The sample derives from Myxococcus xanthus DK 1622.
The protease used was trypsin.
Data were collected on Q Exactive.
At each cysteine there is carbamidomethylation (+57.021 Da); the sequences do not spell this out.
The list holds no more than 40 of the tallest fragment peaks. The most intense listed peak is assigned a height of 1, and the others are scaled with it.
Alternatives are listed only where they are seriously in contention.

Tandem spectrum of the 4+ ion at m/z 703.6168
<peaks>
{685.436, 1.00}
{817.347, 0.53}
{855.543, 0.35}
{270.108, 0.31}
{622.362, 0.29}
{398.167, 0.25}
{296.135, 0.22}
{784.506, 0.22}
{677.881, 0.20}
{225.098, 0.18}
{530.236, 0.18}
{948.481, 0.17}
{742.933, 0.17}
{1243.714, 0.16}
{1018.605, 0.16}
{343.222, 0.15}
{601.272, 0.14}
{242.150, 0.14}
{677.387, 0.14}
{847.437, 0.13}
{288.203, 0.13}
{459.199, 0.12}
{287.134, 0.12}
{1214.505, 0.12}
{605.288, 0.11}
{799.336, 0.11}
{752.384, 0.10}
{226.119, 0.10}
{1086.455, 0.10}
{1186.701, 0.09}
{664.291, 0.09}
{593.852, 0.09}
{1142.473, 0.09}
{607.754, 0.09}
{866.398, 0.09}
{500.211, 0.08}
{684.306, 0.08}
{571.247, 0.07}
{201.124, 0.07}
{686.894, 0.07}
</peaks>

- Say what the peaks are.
  685.436 = y_6, 343.222 = y_6 2+, 784.506 = y_7 +V, 855.543 = y_8 +A, 1018.605 = y_9 +Y, 1186.701 = y_11 +PA, 593.852 = y_11 2+, 1243.714 = y_12 +G, 622.362 = y_12 2+, 742.933 = y_14 2+ +LQ, 225.098 = b_2 +SH, 296.135 = b_3 +A, 459.199 = b_4 +Y, 530.236 = b_5 +A, 601.272 = b_6 +A, 817.347 = b_8 +TD, 1086.455 = b_11 +PGD, 1214.505 = b_12 +Q, 607.754 = b_12 2+, 677.387 = y_13-H2O 2+, 677.881 = y_13-NH3 2+, 684.306 = b_7-H2O, 799.336 = b_8-H2O, 226.119 = int. GPA, 242.150 = int. QL, 270.108 = int. DPG, 398.167 = int. PGDQ

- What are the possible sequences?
  SHAYAATDPGDQLLQGPAYAVPTALKR
Conf.: confident

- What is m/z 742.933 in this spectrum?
  You are looking at y_14 2+ at m/z 742.933, which corresponds to the last 14 residues (LQGPAYAVPTALKR), charge 2+.